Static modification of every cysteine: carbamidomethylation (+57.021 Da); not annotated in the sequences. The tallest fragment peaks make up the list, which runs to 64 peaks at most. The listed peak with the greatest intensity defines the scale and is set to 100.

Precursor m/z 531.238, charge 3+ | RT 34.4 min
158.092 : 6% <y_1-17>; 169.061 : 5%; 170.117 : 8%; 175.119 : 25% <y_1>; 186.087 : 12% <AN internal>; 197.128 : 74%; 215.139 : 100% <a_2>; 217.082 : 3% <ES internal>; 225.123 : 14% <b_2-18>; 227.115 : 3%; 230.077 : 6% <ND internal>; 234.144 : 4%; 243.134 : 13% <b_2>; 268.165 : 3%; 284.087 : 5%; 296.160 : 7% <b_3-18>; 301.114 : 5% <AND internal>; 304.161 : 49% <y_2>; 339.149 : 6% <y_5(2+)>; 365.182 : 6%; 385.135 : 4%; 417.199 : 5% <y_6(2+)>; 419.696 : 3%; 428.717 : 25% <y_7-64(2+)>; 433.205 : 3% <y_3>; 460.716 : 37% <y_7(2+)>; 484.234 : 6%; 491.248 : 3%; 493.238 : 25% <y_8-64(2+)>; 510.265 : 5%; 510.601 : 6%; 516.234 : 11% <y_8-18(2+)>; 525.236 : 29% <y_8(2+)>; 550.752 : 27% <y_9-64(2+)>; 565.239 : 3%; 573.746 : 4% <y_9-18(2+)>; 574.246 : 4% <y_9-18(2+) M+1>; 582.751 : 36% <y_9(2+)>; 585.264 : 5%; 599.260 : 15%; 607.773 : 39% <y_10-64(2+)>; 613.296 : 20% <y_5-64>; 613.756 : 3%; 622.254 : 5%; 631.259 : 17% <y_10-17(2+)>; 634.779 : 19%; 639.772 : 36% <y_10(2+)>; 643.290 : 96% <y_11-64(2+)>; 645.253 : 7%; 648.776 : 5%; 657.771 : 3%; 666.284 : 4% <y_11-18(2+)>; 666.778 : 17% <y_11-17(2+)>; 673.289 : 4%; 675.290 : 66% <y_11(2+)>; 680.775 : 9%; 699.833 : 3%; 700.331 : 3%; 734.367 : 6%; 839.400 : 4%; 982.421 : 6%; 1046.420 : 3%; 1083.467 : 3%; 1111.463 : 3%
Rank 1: EIANDESRPM[Oxidation]EER [confident]
Theoretical neutral mass: 1590.6944 Da
Explained intensity: 75%
Cleavages seen: 10 of 12
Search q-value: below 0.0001
Precursor neutral mass: 1590.692 Da
Order not shown by the fragments: E1-I2, P9-M10

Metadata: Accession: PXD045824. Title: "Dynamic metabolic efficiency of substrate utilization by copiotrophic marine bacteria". Organisms in this study: Alteromonas macleodii and Ruegeria pomeroyi DSS-3. Digestion was done with trypsin. Instrument for these spectra: Orbitrap Fusion.